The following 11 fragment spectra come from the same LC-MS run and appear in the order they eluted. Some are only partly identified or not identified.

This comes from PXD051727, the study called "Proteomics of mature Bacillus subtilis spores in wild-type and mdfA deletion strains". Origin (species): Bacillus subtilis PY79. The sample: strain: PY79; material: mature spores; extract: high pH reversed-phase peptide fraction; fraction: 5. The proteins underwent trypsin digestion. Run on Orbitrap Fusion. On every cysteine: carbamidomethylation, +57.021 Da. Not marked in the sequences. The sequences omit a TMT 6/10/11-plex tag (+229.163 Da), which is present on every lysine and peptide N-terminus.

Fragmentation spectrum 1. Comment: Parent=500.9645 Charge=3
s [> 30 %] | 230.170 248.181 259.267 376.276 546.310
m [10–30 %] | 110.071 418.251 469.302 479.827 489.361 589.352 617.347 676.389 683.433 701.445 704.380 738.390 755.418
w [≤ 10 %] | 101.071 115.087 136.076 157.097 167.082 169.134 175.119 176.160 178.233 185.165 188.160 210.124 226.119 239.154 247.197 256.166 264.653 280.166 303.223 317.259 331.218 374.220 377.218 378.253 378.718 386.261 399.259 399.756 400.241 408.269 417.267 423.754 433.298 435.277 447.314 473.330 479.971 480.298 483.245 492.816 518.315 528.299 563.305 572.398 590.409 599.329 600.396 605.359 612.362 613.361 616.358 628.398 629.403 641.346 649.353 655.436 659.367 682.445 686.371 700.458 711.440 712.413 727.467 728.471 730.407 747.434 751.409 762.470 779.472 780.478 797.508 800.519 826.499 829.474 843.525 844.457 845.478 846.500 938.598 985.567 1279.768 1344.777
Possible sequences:
1. TSQASPQT(-18.01)IK - uncertain
Neutral mass: 1499.872 Da
Identified fragments:
mz,ion
546.310,b3
376.276,y1
230.170,whole tag
617.347,b4
704.380,b5
676.389,a5
418.251,b2
683.433,y4-NH3
589.352,a4
489.361,y2
518.315,a3
780.478,y5-NH3
682.445,y4-H2O
797.508,y5
700.458,y4
331.218,b1
686.371,b5-H2O
528.299,b3-H2O
572.398,y3
400.241,b2-H2O
399.259,y5++
303.223,a1
101.071,immonium Q

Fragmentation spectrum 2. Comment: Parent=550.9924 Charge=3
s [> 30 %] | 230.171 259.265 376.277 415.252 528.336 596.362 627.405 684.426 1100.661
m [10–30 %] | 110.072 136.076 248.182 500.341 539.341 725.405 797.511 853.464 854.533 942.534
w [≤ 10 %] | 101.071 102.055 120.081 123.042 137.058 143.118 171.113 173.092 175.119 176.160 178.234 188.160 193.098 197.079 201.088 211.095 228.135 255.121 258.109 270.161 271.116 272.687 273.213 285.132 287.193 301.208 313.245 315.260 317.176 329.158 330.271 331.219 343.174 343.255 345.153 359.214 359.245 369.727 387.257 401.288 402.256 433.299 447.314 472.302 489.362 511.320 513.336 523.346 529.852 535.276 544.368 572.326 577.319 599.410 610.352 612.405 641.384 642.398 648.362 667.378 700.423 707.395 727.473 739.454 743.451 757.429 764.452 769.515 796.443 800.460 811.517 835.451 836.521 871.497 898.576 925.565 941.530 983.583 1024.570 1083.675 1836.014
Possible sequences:
1. GQIVGLGAEGYK isolated at M+1 - secure
Neutral mass: 1649.955 Da (M+1 peak)
Identified fragments:
mz,ion
684.426,b5
596.362,y3
376.277,y1
528.336,b3
627.405,b4
230.171,whole tag
415.252,b2
854.533,b7
725.405,y4
539.341,y2
500.341,a3
136.076,immonium Y
797.511,b6
853.464,y6
599.410,a4
707.395,y4-H2O
769.515,a6
796.443,y5
143.118,internal GL-CO
228.135,internal GLG
102.055,immonium E
171.113,internal GL
387.257,a2
101.071,immonium Q
925.565,b8
287.193,b1
258.109,internal GAE
201.088,internal AE
173.092,internal AE-CO
836.521,b7-H2O
835.451,y6-H2O

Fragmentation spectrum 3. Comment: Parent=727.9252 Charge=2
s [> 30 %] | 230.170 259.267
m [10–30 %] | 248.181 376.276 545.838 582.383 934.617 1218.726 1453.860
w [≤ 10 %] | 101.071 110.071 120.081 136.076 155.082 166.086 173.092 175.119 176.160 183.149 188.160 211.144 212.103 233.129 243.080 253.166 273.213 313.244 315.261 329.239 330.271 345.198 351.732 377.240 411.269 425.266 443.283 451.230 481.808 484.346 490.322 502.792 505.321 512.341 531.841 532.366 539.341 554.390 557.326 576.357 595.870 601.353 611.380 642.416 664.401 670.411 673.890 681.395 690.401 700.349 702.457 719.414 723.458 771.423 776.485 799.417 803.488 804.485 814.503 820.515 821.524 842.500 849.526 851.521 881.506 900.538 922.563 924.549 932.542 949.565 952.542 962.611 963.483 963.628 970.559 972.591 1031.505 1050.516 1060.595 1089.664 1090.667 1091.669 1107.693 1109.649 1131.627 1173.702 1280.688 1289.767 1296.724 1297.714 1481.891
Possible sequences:
1. N(+0.98)KFIQQAF - probable
Neutral mass: 1453.836 Da
Identified fragments:
mz,ion
230.170,whole tag
1218.726,b6
934.617,a4
545.838,b5++
481.808,b4++
345.198,b1
821.524,a3
849.526,b3
120.081,immonium F
1091.669,b5 13C
1090.667,b5
1289.767,b7
101.071,immonium Q
166.086,y1
962.611,b4
702.457,b2
719.414,precursor-NH3++
601.353,b6-NH3++

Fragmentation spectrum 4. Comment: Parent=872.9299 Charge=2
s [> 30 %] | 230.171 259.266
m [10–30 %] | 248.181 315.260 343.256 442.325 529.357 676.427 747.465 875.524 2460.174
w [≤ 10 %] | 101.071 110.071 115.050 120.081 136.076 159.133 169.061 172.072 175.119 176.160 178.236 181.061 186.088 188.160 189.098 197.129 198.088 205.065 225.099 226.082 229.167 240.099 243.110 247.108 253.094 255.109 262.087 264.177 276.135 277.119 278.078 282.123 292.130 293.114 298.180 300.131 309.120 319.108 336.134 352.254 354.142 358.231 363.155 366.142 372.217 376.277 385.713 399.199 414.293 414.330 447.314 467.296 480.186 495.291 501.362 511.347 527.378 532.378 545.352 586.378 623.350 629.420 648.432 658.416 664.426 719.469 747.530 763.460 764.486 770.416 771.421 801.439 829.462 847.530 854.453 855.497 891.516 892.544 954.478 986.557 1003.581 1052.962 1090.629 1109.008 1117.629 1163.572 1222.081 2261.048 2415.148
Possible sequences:
1. LVSFAQQQ(+0.98)M(+15.99)GGGQF isolated at M+1 - favoured
2. LVSFAQQQM(+15.99)GGGQ(+0.98)F isolated at M+1 - outside chance
Neutral mass: 1743.845 Da (M+1 peak)
Identified fragments for the first candidate:
mz,ion
230.171,whole tag
529.357,b3
343.256,b1
676.427,b4
442.325,b2
747.465,b5
875.524,b6
315.260,a1
648.432,a4
120.081,immonium F
658.416,b4-H2O
511.347,b3-H2O
1003.581,b7
101.071,immonium Q
847.530,a6
262.087,internal M(+15.99)GG
414.330,a2
243.110,internal GGQ
986.557,b7-NH3
276.135,y2-H2O
501.362,a3
277.119,y2-NH3
719.469,a5
300.131,internal GGGQ
319.108,internal M(+15.99)GGG
172.072,internal GGG

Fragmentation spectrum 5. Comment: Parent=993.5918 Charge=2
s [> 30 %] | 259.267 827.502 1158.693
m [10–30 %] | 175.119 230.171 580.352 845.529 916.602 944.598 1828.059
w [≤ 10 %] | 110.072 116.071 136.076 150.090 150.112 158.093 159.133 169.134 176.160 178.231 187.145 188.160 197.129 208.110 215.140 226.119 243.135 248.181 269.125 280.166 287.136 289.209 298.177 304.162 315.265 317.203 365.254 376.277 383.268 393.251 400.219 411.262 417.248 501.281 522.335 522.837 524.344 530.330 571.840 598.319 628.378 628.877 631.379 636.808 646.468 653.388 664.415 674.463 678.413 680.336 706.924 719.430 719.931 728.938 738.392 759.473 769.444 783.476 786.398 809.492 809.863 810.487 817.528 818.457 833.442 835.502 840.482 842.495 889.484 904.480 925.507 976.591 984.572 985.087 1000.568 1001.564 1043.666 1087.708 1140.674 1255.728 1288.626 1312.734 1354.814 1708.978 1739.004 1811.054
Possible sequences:
1. SKGNVVDPVTLIER isolated at M+1 - secure
Neutral mass: 1985.169 Da (M+1 peak)
Identified fragments:
mz,ion
827.502,y7
1158.693,b7
230.171,whole tag
175.119,y1
944.598,b5
916.602,a5
845.529,b4
719.931,b10-H2O++ 13C
1043.666,b6
411.262,internal PVTL
298.177,internal PVT
280.166,internal PVT-H2O
719.430,b10-H2O++
628.877,b8++ 13C
631.379,y5
1354.814,b9
530.330,y4
169.134,internal PV-CO
1140.674,y10
674.463,b2
646.468,a2
809.492,y7-H2O
287.136,y2-NH3
215.140,internal TL
158.093,y1-NH3
197.129,internal PV
304.162,y2
628.378,b8++
317.203,b1
417.248,y3
400.219,y3-NH3
243.135,internal IE
187.145,internal TL-CO
653.388,internal PVTLIE
817.528,a4
289.209,a1
524.344,internal PVTLI
925.507,y8-NH3

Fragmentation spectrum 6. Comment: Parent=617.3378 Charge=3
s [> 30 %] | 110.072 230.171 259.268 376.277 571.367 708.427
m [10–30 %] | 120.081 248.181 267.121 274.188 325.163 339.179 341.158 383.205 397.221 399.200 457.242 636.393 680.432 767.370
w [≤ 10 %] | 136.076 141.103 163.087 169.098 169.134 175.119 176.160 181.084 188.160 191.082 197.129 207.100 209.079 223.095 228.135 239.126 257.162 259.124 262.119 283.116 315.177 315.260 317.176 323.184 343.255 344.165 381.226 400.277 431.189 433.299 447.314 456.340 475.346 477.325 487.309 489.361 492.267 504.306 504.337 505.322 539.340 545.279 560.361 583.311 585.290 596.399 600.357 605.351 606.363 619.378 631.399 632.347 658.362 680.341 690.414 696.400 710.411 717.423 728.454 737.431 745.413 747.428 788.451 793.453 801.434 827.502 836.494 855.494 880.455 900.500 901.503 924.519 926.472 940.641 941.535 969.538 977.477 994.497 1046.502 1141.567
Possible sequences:
1. ILDHFNLSQYDVR isolated at M+1 - probable
Neutral mass: 1848.992 Da (M+1 peak)
Identified fragments:
mz,ion
571.367,b3
230.171,whole tag
708.427,b4
110.072,immonium H
274.188,y2
120.081,immonium F
680.432,a4
767.370,y6
343.255,b1
994.497,y8
969.538,b6
175.119,y1
136.076,immonium Y
456.340,b2
880.455,y7
855.494,b5
315.260,a1
1141.567,y9
257.162,y2-NH3
827.502,a5
977.477,y8-NH3
680.341,y5
690.414,b4-H2O

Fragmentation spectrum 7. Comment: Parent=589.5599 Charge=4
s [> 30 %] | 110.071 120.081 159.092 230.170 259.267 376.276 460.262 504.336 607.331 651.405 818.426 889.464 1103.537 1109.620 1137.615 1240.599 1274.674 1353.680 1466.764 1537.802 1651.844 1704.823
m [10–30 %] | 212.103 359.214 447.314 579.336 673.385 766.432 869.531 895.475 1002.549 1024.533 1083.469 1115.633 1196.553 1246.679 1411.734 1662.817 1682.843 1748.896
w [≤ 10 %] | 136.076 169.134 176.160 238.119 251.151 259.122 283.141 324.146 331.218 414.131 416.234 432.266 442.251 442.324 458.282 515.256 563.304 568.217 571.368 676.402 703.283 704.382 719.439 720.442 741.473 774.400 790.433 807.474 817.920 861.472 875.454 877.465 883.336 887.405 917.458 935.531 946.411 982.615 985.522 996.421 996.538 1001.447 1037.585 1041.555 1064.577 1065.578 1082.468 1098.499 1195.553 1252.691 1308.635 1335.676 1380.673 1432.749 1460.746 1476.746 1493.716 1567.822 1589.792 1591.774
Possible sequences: no peptide assigned
Neutral mass: 2354.210 Da

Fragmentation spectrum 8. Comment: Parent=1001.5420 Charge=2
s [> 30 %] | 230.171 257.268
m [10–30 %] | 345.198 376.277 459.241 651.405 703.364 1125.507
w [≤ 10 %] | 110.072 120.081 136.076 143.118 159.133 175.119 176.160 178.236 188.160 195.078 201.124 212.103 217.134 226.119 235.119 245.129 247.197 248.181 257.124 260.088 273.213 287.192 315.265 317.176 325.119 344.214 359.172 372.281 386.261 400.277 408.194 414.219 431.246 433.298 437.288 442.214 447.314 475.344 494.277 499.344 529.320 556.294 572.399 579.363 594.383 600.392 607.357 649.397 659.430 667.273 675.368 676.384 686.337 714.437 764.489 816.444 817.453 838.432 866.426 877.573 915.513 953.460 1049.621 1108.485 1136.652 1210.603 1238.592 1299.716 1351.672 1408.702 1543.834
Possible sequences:
1. DNPFYSGDLLGFAK - secure
Neutral mass: 2001.069 Da
Identified fragments:
mz,ion
230.171,whole tag
376.277,y1
345.198,b1
459.241,b2
1125.507,b8
651.405,y4
703.364,b4
431.246,a2
447.314,y2
675.368,a4
556.294,b3
120.081,immonium F
136.076,immonium Y
866.426,b5
877.573,y6
1136.652,y9
838.432,a5
764.489,y5
594.383,y3
1238.592,b9
245.129,internal PF
1049.621,y8
217.134,internal PF-CO
1299.716,y10
667.273,internal PFYSGD
442.214,b2-NH3
1543.834,y12
953.460,b6
1408.702,b11
1351.672,b10
686.337,b4-NH3
359.172,internal NPF
408.194,internal PFY
1108.485,b8-NH3
260.088,internal SGD
1210.603,a9
212.103,internal NP

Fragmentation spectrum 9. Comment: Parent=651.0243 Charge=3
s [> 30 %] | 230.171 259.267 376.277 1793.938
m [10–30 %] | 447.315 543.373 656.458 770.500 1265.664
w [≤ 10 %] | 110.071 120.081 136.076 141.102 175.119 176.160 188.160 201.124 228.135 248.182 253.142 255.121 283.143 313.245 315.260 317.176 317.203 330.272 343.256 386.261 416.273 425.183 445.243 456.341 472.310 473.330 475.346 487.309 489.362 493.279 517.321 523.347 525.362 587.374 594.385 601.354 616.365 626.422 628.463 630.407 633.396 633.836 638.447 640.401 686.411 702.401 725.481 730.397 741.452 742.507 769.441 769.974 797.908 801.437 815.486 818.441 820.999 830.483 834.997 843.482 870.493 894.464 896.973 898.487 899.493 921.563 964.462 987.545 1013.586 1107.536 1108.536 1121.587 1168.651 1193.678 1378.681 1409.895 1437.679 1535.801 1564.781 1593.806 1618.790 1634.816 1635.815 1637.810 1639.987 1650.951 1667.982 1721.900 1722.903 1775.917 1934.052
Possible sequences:
1. SVTLAENLADYFK plus a sodium ion in place of a proton (+21.982 Da), site not determined - uncertain
Neutral mass: 1950.051 Da
Identified fragments:
mz,ion
230.171,whole tag
376.277,y1
1265.664,b10
120.081,immonium F
686.411,y3
136.076,immonium Y
523.347,y2
317.203,b1
1121.587,y7
830.483,b6
517.321,b3
630.407,b4
894.464,y5
1535.801,y11
416.273,b2

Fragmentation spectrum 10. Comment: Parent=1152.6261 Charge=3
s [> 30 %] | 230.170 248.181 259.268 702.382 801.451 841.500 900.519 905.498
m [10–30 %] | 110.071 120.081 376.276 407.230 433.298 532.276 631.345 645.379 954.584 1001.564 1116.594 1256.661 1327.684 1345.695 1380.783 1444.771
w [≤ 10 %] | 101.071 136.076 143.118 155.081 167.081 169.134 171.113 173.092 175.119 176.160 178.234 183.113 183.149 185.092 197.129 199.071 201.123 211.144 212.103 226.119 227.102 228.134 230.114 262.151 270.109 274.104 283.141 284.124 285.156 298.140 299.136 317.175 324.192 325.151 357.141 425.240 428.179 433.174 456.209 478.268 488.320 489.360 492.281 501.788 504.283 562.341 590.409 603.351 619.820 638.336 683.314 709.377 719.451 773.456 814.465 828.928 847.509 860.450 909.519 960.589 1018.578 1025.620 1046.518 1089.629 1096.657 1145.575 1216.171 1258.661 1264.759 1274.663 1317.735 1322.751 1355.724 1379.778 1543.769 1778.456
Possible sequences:
1. GNMVAVVTDGTAVLGLGNIGPEAALPVM(+15.99)EGK isolated at M+1 - favoured
2. GNMVAVVTDGTAVLGLGN(+0.98)IGPEAALPVM(+15.99)EGK - outside chance
A deamidated peptide is hard to tell from a heavier isotope of the unmodified one.
Neutral mass: 3454.856 Da (M+1 peak)
Identified fragments for the first candidate:
mz,ion
801.451,b6
841.500,y6-CH4SO
702.382,b5
900.519,b7
230.170,whole tag
905.498,y6
1327.684,b12-H2O
376.276,y1
631.345,b4
433.298,y2
1001.564,b8
645.379,y4-CH4SO
1256.661,b11-H2O
954.584,y7-CH4SO
1116.594,b9
532.276,b3
1345.695,b12
1380.783,y12-CH4SO 13C
1444.771,b13
298.140,internal PEA
562.341,y3
1274.663,b11
1089.629,y8
1025.620,y8-CH4SO
183.149,internal LP-CO
227.102,internal PE
1322.751,y11-CH4SO
197.129,internal PV
211.144,internal LP
773.456,a6
603.351,a4
212.103,internal GTA-H2O
709.377,y4
1018.578,y7
183.113,internal VT-H2O
143.118,internal VA-CO
173.092,internal TA
169.134,internal PV-CO
504.283,a3
155.081,internal GP
201.123,internal VT
433.174,internal VM(+15.99)EG
171.113,internal VA
228.134,internal NI
1379.778,y12-CH4SO
284.124,internal GPE
285.156,internal LGN
274.104,internal TDG
1096.657,y9-CH4SO
230.114,internal GTA

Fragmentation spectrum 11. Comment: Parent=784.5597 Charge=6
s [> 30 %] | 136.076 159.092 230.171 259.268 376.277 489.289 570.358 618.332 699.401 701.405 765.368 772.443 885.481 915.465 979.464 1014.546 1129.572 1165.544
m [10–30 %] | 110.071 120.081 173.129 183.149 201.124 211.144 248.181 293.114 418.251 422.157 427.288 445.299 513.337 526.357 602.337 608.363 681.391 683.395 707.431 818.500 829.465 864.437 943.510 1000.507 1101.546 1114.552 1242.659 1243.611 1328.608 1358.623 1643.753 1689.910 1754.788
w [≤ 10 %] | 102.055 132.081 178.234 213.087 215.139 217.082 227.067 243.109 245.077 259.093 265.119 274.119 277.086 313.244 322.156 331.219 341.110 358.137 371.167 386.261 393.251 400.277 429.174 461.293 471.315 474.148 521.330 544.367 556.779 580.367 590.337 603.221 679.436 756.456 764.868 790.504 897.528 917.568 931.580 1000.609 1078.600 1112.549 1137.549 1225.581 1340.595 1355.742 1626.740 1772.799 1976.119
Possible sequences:
1. TSAEM(+15.99)VDWYEELVSKYPIISIEDGLDENDWEGHK isolated at M+1 - secure
Neutral mass: 4701.315 Da (M+1 peak)
Identified fragments:
mz,ion
979.464,b7
230.171,whole tag
765.368,b5
618.332,b4
570.358,y3
376.277,y1
159.092,immonium W
1165.544,b8
915.465,b7-CH4SO
885.481,y5
136.076,immonium Y
699.401,y4
489.289,b3
1358.623,y9
513.337,y2
427.288,internal SK-H2O
608.363,internal SKY
183.149,internal PI-CO
1101.546,b8-CH4SO
864.437,b6
445.299,internal SK
173.129,internal IS-CO
211.144,internal PI
293.114,internal YE
1643.753,y12
1328.608,b9
110.071,immonium H
681.391,y4-H2O
1114.552,y7
1000.507,y6
418.251,b2
201.124,internal IS
526.357,internal VSK-H2O
707.431,internal VSKY
422.157,internal YEE
1754.788,y13-H2O
1772.799,y13
245.077,internal ED
259.093,internal EE
590.337,a4
764.868,y11++
544.367,internal VSK
102.055,immonium E
461.293,a3
277.086,internal EM(+15.99)
1225.581,y8-H2O
1137.549,a8
521.330,internal KY
331.219,b1
474.148,internal DEND
217.082,internal ED-CO
265.119,internal YE-CO
1626.740,y12-NH3
227.067,internal ED-H2O